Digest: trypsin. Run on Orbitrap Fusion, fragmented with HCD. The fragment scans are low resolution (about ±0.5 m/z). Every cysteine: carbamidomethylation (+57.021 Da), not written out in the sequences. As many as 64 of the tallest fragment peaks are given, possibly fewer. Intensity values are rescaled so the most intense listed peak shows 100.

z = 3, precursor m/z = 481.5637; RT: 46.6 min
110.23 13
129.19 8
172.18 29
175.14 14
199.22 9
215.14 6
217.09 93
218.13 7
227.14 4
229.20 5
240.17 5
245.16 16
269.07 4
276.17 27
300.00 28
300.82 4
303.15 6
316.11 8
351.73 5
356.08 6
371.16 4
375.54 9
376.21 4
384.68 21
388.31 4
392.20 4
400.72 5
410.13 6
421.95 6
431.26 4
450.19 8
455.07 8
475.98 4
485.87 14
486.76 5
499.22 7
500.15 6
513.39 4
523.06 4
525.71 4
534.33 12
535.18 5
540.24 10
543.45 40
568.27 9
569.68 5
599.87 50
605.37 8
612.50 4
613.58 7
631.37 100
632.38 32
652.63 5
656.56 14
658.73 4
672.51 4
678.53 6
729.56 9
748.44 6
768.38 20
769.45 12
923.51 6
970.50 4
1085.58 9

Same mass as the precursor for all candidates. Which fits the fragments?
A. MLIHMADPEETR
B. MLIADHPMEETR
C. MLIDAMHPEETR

It's C: MLIDAMHPEETR.

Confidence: high
Fragment assignments: 110.23 is Imm-H, 175.14 is y1, 217.09 is a2, 227.14 is b2-H2O, 245.16 is b2, 276.17 is y2, 384.68 is y6^2, 450.19 is y7^2, 455.07 is b8^2, 485.87 is y8^2, 534.33 is y4, 535.18 is y4 M+1, 543.45 is y9^2, 599.87 is y10^2, 631.37 is y5, 632.38 is y5 M+1, 656.56 is y11^2, 768.38 is y6, 769.45 is y6 M+1, 970.50 is y8, 1085.58 is y9